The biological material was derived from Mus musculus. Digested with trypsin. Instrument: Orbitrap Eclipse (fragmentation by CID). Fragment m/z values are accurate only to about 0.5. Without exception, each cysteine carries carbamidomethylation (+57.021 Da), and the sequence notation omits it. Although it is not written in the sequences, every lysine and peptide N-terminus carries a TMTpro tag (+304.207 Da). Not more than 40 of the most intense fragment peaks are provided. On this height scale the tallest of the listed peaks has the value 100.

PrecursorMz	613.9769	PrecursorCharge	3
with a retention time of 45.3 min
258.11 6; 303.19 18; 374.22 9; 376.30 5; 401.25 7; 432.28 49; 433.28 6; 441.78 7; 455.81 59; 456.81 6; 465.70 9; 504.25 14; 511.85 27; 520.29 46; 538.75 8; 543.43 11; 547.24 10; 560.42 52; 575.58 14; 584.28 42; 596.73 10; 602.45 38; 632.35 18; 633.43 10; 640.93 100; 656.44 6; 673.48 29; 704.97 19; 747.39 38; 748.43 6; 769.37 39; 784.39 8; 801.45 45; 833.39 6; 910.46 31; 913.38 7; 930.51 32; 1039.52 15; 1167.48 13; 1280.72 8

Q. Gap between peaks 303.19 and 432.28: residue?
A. The observed gap, 129.09, agrees with the residue mass of glutamate (E), 129.04.

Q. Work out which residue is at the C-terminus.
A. The residue is arginine (R).

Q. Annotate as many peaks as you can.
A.
| m/z | ion |
|---|---|
| 303.19 | y2+ |
| 374.22 | b4++ |
| 376.30 | b1+ |
| 401.25 | y6++ |
| 432.28 | y3+ |
| 433.28 | y3+ iso1 |
| 455.81 | b5++ |
| 465.70 | y7++ |
| 504.25 | b2+ |
| 520.29 | b6++ |
| 547.24 | y8++ |
| 560.42 | y4+ |
| 575.58 | b7-H2O++ |
| 584.28 | b7++ |
| 640.93 | b8++ |
| 656.44 | y5-NH3+ |
| 673.48 | y5+ |
| 704.97 | b9++ |
| 747.39 | b4+ |
| 748.43 | b4+ iso1 |
| 769.37 | b10++ |
| 784.39 | y6-NH3+ |
| 801.45 | y6+ |
| 833.39 | b11++ |
| 910.46 | b5+ |
| 913.38 | y7-NH3+ |
| 930.51 | y7+ |
| 1039.52 | b6+ |
| 1167.48 | b7+ |
| 1280.72 | b8+ |

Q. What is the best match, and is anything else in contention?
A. AQENYEQLQEQR (high)